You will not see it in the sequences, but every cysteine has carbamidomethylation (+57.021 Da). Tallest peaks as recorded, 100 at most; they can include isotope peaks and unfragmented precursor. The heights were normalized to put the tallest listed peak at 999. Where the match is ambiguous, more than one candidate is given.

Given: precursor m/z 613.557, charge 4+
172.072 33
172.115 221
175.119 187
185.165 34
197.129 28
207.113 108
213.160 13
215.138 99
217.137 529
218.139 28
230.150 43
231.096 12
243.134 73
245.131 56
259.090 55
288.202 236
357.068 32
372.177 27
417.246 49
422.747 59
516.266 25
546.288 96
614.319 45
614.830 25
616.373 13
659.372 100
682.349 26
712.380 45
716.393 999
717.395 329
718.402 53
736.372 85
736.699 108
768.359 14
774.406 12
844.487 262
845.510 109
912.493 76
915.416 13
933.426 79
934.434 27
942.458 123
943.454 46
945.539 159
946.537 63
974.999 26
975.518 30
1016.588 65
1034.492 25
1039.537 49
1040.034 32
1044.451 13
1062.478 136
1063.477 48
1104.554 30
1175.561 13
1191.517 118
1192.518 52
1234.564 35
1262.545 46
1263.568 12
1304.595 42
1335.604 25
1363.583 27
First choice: MLEEIEREFEEATKGLEELR, 99%
Monoisotopic mass: 2450.1999 Da
Precursor neutral mass: 2450.199 Da
Residues whose order the peaks leave open: M1-L2, I5-A12
Explained peaks: 175.119 (y(1)), 215.138 (int LE-CO), 217.137 (a(2)), 218.139 (a(2) isotope), 230.150 (int TK), 231.096 (int EE-CO), 243.134 (int LE), 245.131 (b(2)), 259.090 (int EE), 288.202 (y(2)), 372.177 (int LEE), 417.246 (y(3)), 422.747 (y(7) 2+), 546.288 (y(4)), 659.372 (y(5)), 716.393 (y(6)), 717.395 (y(6) isotope), 718.402 (y(6) 2nd isotope), 736.372 (y(18) 3+), 844.487 (y(7)), 945.539 (y(8)), 946.537 (y(8) isotope), 974.999 (y(16) 2+)

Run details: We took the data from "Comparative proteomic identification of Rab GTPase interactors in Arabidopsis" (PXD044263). The biological source of the sample is Arabidopsis thaliana. Sample details: strain: Col-0; material: roots; treatment: naphthyl acetic acid; dose: 5 µM; time: 3 days after treatment (17 days growth); medium: 0.3x Murashige and Skoog, 1% sucrose, liquid; extract: anti-GFP co-immunoprecipitation of crosslinked microsomes. Proteins were digested with trypsin. Run on Q Exactive.